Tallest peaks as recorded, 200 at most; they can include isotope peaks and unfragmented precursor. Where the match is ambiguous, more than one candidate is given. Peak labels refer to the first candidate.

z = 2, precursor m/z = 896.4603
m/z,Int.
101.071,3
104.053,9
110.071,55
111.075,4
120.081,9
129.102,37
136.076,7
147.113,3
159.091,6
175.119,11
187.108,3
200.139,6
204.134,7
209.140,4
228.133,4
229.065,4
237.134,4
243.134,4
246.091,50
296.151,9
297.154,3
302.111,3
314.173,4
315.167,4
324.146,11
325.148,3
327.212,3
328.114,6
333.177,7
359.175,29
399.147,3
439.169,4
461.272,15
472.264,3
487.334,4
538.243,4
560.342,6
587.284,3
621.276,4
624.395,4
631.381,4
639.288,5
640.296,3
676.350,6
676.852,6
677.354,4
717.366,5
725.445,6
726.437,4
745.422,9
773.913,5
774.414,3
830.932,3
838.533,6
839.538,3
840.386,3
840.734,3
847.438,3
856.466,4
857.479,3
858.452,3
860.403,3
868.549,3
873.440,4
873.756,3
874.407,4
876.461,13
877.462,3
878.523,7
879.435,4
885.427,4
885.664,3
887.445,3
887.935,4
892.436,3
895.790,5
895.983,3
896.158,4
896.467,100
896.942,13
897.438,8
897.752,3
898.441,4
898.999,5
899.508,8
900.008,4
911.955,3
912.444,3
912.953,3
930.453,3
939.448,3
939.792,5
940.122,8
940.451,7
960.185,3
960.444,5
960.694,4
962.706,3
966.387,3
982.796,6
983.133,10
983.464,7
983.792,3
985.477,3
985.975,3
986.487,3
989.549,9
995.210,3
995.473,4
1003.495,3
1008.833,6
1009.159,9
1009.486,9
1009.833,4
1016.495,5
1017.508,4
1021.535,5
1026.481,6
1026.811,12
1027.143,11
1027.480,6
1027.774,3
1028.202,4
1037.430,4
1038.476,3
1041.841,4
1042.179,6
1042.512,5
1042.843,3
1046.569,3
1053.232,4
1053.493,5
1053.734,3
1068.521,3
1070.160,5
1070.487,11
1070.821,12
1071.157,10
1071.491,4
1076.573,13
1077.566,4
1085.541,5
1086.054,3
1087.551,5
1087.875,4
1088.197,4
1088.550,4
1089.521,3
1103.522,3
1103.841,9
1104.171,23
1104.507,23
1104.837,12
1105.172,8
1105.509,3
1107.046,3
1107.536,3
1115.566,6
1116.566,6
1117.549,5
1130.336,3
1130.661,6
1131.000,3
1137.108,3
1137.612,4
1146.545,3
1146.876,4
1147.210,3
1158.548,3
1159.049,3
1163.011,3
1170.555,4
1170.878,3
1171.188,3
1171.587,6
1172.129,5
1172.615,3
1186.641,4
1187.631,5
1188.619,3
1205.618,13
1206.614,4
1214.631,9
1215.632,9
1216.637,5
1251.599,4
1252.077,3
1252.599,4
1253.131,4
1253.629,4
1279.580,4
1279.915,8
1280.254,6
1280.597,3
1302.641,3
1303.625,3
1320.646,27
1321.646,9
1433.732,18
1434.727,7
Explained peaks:
m/z 147.113: y(1)+ +K
m/z 204.134: y(2)+ +G
m/z 333.177: y(3)+ +E
m/z 461.272: y(4)+ +K
m/z 560.342: y(5)+ +V
m/z 631.381: y(6)+ +A
m/z 745.422: y(7)+ +N
m/z 876.461: y(8)+ +M
m/z 989.549: y(9)+ +L
m/z 1076.573: y(10)+ +S
m/z 1205.618: y(11)+ +E
m/z 1320.646: y(12)+ +D
m/z 1433.732: y(13)+ +L
m/z 717.366: y(13)++
m/z 773.913: y(14)++ +I
m/z 830.932: y(15)++ +N
m/z 246.091: b(2)+ +MN
m/z 359.175: b(3)+ +I
m/z 587.284: b(5)+ +LD
m/z 129.102: y(1)-H2O+
m/z 187.108: y(2)-NH3+
m/z 315.167: y(3)-H2O+
m/z 858.452: y(8)-H2O+
m/z 1302.641: y(12)-H2O+
m/z 1303.625: y(12)-NH3+
m/z 229.065: b(2)-NH3+
m/z 887.445: precursor-H2O++
m/z 887.935: precursor-NH3++
m/z 104.053: Imm-M
m/z 774.414: y(14)++ iso1
m/z 877.462: y(8)+ iso1
m/z 1206.614: y(11)+ iso1
m/z 1321.646: y(12)+ iso1
m/z 1434.727: y(13)+ iso1
Peptide candidates: {"MNILDESLMNAVKEGK": "fairly high"}
Formula: C75H130N20O26S2
Monoisotopic mass: 1790.8907 Da
Error: +8.6 ppm
Intensity explained: 26%
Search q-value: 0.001

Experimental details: The origin of the sample is Akkermansia muciniphila ATCC BAA-835. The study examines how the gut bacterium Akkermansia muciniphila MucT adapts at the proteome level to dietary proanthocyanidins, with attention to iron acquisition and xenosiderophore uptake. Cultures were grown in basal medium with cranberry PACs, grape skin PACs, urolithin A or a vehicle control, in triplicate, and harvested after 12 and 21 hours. Sample details: strain: MucT (ATCC BAA-835); material: cells; medium: basal medium; treatment: vehicle control; time: 21 h. The protein sample was treated with trypsin for digestion. Measured on Orbitrap Exploris 480 (HCD).